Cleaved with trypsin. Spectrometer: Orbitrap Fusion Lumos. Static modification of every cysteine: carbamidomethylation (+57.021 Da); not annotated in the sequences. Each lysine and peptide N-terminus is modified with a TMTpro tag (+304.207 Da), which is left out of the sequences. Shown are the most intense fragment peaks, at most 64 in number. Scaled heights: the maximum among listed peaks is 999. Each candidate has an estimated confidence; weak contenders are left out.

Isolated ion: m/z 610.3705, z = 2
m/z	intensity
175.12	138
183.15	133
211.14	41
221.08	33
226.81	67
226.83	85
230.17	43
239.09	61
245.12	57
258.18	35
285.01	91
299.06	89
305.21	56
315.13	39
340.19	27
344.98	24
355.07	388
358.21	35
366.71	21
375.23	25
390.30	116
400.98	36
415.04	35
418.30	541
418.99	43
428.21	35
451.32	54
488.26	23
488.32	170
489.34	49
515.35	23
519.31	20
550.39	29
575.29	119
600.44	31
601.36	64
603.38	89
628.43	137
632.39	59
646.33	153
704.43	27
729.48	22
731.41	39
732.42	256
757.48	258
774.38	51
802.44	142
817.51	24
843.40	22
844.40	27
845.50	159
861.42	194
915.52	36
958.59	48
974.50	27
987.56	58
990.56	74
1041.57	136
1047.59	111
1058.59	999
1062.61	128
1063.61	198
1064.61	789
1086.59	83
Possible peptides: {"IANELLSR": 0.99}
Molecular formula: C47[13C]7H95N13[15N]2O16; Calculated mass: 1218.7257 Da; Error: +0.6 ppm; Backbone bonds with an ion: 7 of 7; Precursor neutral mass: 1218.726 Da; Order not fixed by the main ion series: none
Peak identities: 175.12 -> y1; 375.23 -> y3; 488.32 -> y4; 731.41 -> y6; 802.44 -> y7; 418.30 -> b1; 489.34 -> b2; 603.38 -> b3; 732.42 -> b4; 845.50 -> b5; 958.59 -> b6; 245.12 -> y2-NH3; 358.21 -> y3-NH3; 390.30 -> a1; 704.43 -> a4; 817.51 -> a5; 601.36 -> parent-H2O(2+); 315.13 -> ANE internal; 428.21 -> ANEL internal; 305.21 -> tag ion
Probably co-isolated: LPIEPISQASANQR (3+, m/z 610.01): 488.26 -> y4; 515.35 -> b2; 575.29 -> y5; 628.43 -> b3; 646.33 -> y6; 757.48 -> b4; 774.38 -> y7; 861.42 -> y8; 974.50 -> y9